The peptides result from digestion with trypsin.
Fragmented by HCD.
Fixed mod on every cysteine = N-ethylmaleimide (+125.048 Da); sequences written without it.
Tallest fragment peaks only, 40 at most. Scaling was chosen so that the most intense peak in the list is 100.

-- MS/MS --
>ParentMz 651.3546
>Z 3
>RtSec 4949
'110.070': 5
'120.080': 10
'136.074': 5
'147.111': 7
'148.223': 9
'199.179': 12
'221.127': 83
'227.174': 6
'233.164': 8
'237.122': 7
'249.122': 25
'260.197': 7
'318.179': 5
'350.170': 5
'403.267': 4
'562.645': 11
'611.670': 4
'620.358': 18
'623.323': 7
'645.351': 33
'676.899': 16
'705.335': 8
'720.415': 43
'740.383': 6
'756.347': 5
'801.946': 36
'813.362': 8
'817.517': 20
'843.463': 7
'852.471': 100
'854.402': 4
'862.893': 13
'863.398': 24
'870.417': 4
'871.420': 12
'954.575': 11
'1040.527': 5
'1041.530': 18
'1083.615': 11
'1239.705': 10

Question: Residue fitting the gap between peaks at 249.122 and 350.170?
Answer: The match is threonine (T): gap 101.048, residue mass 101.048.

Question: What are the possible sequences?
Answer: TFTYSLGVEHPLYALLK (secure)

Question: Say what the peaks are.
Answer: 110.070 = immonium H, 120.080 = immonium F, 136.074 = immonium Y, 147.111 = y1, 199.179 = LL-28 internal, 221.127 = a2, 227.174 = LL internal, 249.122 = b2, 260.197 = y2, 350.170 = b3, 620.358 = y11^2, 645.351 = precursor-18^3, 676.899 = y12^2, 720.415 = y13^2, 801.946 = y14^2, 817.517 = y7, 843.463 = y15-18^2, 852.471 = y15^2, 954.575 = y8, 1083.615 = y9, 1239.705 = y11

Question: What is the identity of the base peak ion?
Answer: Ion y15^2 is the peak at m/z 852.471: the last 15 residues (TYSLGVEHPLYALLK), charge 2+.